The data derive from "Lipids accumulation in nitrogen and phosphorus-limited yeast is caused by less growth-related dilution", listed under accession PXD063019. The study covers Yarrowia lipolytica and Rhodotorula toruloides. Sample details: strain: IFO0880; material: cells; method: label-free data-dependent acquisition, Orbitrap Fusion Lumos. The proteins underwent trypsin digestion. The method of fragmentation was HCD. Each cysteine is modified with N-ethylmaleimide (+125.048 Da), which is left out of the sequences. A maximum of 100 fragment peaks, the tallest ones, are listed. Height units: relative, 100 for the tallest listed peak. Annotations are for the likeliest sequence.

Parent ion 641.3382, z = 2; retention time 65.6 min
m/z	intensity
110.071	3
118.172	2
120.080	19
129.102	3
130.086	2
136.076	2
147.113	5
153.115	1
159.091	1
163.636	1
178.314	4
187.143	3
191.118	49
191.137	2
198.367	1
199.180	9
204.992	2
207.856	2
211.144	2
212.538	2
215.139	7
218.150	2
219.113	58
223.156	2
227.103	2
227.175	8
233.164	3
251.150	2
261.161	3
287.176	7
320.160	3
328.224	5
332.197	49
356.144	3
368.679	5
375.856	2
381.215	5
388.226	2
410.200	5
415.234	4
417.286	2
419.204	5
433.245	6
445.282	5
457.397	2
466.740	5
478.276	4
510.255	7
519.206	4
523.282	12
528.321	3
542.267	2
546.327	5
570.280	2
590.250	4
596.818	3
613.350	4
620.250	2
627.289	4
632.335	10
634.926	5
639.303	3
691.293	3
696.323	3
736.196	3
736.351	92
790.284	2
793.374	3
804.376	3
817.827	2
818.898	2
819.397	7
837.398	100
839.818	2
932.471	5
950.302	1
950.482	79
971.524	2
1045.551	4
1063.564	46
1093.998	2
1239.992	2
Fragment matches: 147.113 [y1 +K], 218.150 [y2 +A], 381.215 [y3 +Y], 510.255 [y4 +E], 639.303 [y5 +E], 736.351 [y6 +P], 368.679 [y6^2], 837.398 [y7 +T], 419.204 [y7^2], 950.482 [y8 +L], 1063.564 [y9 +L], 219.113 [b2 +AF], 332.197 [b3 +L], 445.282 [b4 +L], 546.327 [b5 +T], 129.102 [y1-18], 130.086 [y1-17], 819.397 [y7-18], 410.200 [y7-18^2], 932.471 [y8-18], 466.740 [y8-18^2], 1045.551 [y9-18], 523.282 [y9-18^2], 596.818 [y10-18^2], 528.321 [b5-18], 191.118 [a2], 417.286 [a4], 632.335 [p-18^2], 187.143 [int. LT-28], 199.180 [int. LL-28], 215.139 [int. LT], 227.103 [int. PE], 227.175 [int. LL], 233.164 [int. FL-28], 261.161 [int. FL], 328.224 [int. LLT], 356.144 [int. PEE], 519.206 [int. PEEY], 590.250 [int. PEEYA], 120.080 [imm. F], 136.076 [imm. Y]
Best match: AFLLTPEEYAK, very high, 99%
Mass error: -2.7 ppm
Bond coverage: 9 of 10
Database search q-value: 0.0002
Measured neutral mass: 1280.662 Da